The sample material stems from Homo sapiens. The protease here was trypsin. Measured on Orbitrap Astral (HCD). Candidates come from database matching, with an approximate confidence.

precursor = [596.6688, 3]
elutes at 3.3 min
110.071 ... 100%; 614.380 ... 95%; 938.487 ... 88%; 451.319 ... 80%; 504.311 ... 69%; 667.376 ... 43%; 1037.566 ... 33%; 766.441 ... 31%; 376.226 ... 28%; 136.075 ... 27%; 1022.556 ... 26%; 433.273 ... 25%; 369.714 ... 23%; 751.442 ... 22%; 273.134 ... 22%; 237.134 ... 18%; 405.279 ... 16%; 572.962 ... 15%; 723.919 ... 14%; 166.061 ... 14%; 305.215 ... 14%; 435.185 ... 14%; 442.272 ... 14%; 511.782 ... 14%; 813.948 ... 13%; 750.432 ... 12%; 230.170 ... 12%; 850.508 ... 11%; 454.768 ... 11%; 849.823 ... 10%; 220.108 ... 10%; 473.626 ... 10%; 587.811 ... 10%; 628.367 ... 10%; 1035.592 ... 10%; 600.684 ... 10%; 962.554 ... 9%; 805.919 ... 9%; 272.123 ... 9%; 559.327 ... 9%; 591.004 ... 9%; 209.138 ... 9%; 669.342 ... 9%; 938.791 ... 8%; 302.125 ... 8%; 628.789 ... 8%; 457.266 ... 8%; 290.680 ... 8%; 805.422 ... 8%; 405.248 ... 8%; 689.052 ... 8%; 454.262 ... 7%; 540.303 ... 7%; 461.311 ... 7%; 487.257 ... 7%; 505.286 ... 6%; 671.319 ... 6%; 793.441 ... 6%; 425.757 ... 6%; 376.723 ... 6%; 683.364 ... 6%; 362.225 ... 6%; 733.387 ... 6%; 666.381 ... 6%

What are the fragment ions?
immonium H 110.071 | immonium Y 136.075 | int VH-CO 209.138 | int VH 237.134 | int VGD 272.123 | intact tag 305.215 | y3++ 376.226 | a1+ 405.279 | y4++ 425.757 | b1+ 433.273 | int YVGD 435.185 | y1+ 451.319 | b2+ 504.311 | y6++ 511.782 | b8++ 587.811 | y2+ 614.380 | b3+ 667.376 | b9++ 669.342 | y3+ 751.442 | b4+ 766.441 | y4+ 850.508 | b6+ 938.487 | y6+ 1022.556 | b7+ 1037.566

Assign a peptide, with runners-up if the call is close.
[+304.2071]-QAYVGDVHYK[+304.2071]
Certainty: 99%

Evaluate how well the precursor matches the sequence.
The m/z should be 596.6694 in theory, so the error is -1.0 ppm.

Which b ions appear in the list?
b1, b2, b3, b4, b6, b7, b8 and b9.

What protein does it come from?
Plasma membrane calcium-transporting ATPase 2 (ATP2B2, Q01814), residues 513 to 522.